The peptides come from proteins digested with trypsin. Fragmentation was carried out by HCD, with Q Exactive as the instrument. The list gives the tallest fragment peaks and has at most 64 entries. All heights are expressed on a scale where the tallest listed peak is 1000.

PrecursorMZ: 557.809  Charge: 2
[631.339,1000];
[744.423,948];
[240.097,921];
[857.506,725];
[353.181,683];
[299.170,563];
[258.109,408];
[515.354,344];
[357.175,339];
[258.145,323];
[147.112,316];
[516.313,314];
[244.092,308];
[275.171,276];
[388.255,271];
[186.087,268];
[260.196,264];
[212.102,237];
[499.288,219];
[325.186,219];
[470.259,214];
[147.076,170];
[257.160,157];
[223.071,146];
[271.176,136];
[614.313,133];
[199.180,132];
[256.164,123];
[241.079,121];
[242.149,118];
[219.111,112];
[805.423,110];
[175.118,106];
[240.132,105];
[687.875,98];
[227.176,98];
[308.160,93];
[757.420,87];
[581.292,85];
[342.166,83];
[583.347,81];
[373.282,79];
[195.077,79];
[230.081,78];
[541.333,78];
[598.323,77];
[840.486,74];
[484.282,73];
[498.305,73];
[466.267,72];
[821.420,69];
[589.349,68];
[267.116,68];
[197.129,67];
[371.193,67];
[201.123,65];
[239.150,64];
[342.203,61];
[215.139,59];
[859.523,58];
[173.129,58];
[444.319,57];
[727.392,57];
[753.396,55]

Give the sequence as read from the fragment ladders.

The neutral mass is 1113.603 Da for the 2+ precursor at m/z 557.809.

From a start of water plus a proton (19.018), the y ions read from the C-terminal end:
y1 147.112: +128.094 = K
y2 275.171: +128.059 = Q
y3 388.255: +113.084 = L/I
y4 516.313: +128.058 = Q
y5 631.339: +115.026 = D
y6 744.423: +113.084 = L/I
y7 857.506: +113.083 = L/I
Spacing between the final y ion and MH+: 257.10 = a gap consistent with A + W, or E + Q

Beginning at a proton (1.007), read the b ions from the N-terminus:
b2 258.109: +257.102 = a gap consistent with A + W, or E + Q
b3 371.193: +113.084 = L/I

Reading, N- to C-terminus: [257.102]LLDQLQK (unresolved stretches are given as masses). Mass does not tell L from I, so L stands for either.

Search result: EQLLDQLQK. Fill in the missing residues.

The gap of 257.102 is EQ, calculated 257.101.
Peptide mass: 1113.603 Da (calculated).

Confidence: firm
Assigned peaks: 631.339: y5 | 744.423: y6 | 240.097: b2-H2O | 857.506: y7 | 353.181: b3-H2O | 258.109: b2 | 357.175: LDQ internal | 258.145: y2-NH3 | 147.112: y1 | 516.313: y4 | 244.092: DQ internal | 275.171: y2 | 388.255: y3 | 499.288: y4-NH3 | 470.259: QLLD internal | 257.160: y2-H2O | 614.313: y5-NH3 | 199.180: LL-CO internal | 241.079: b2-NH3 | 242.149: QL internal | 227.176: LL internal | 581.292: b5-H2O | 840.486: y7-NH3 | 498.305: y4-H2O | 466.267: b4-H2O | 371.193: b3 | 342.203: LLD internal | 727.392: y6-NH3